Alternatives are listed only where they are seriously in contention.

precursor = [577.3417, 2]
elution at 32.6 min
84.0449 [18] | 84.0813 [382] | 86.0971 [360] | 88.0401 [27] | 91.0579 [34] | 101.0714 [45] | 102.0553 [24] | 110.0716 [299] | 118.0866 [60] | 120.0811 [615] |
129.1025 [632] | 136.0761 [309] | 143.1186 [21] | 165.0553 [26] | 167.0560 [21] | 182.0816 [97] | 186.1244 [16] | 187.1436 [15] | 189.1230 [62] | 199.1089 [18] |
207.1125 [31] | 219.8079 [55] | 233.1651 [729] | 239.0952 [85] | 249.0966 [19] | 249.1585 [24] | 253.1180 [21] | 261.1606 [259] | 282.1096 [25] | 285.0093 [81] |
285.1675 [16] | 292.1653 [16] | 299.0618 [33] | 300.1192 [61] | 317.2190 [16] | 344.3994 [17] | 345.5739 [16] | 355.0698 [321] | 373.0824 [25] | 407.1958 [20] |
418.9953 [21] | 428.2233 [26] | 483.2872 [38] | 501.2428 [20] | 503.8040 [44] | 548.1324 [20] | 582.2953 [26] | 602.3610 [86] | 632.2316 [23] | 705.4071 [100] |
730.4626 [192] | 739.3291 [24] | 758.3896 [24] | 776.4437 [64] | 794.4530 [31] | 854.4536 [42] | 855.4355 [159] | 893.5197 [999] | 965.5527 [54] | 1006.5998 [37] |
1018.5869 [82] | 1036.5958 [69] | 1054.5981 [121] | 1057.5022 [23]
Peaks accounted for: 118.0866 (y1); 189.1230 (y2); 317.2190 (y3); 602.3610 (y5); 730.4626 (y6); 893.5197 (y7); 1006.5998 (y8); 503.8040 (y8^2+); 261.1606 (b2); 965.5527 (b7); 483.2872 (b7^2+); 1036.5958 (b8); 1018.5869 (b8-H2O); 233.1651 (a2); 292.1653 (internal YK); 84.0449 (E-H2O immonium); 84.0813 (K-NH3 immonium); 86.0971 (L/I immonium); 102.0553 (E immonium); 120.0811 (F immonium); 136.0761 (Y immonium)
Rank 1: FLYKREKAV
How sure: secure
Formula: C55H88N14O13 | Theoretical neutral mass: 1152.6655 Da | Matched intensity: 61% | Bond coverage: 7 of 8 | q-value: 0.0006 | Protein match: FLYWCH-type zinc finger-containing protein 1 (FLYWCH1, Q4VC44) | Organism: Homo sapiens | Order not shown by the fragments: R5-E6

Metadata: The sample analysed here came from Homo sapiens. The sample: extract: MHC class I immunoprecipitated peptides. The spectra come from peptides that were not subjected to protease digestion. Instrument: orbitrap.